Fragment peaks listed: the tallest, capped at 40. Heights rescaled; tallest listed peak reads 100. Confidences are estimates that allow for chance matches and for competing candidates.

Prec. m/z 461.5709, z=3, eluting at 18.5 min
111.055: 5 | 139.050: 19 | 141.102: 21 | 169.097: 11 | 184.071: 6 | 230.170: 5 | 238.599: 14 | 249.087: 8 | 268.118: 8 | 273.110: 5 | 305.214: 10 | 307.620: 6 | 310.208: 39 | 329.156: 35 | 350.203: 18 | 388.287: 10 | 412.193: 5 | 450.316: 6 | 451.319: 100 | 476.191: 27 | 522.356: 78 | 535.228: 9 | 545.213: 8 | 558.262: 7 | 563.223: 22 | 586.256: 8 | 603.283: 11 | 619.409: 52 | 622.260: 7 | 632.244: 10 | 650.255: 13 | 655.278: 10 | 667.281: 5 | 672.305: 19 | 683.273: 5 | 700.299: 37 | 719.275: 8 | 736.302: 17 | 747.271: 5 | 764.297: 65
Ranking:
  RGDM[+15.9949]SSNPAK[+304.2071] - 0.99
Molecular formula: C49[13C]7H96N16[15N]2O20S | Theoretical neutral mass: 1381.6945 Da | Precursor mass error: -2.6 ppm | Share of listed intensity explained: 79% | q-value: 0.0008 | Protein: Tenascin (TNC, P24821) | Protein positions: 877-886 | Residues whose order the peaks leave open: R1-D3
Peak assignments: {"141.10": "int. PA-CO", "169.10": "int. PA", "238.60": "b4(2+)", "273.11": "b5-H2O(2+)", "305.21": "whole tag", "310.21": "y3(2+)", "329.16": "b3", "412.19": "b4-CH4SO", "451.32": "y1", "476.19": "b4", "522.36": "y2", "535.23": "a5", "545.21": "b5-H2O", "563.22": "b5", "586.26": "b6-CH4SO", "619.41": "y3", "622.26": "a6", "632.24": "b6-H2O", "650.26": "b6", "700.30": "b7-CH4SO", "736.30": "a7", "747.27": "b7-NH3", "764.30": "b7"}

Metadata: The sample was taken from Homo sapiens. The peptides come from proteins digested with trypsin. Run on Orbitrap Exploris 480, fragmented with HCD.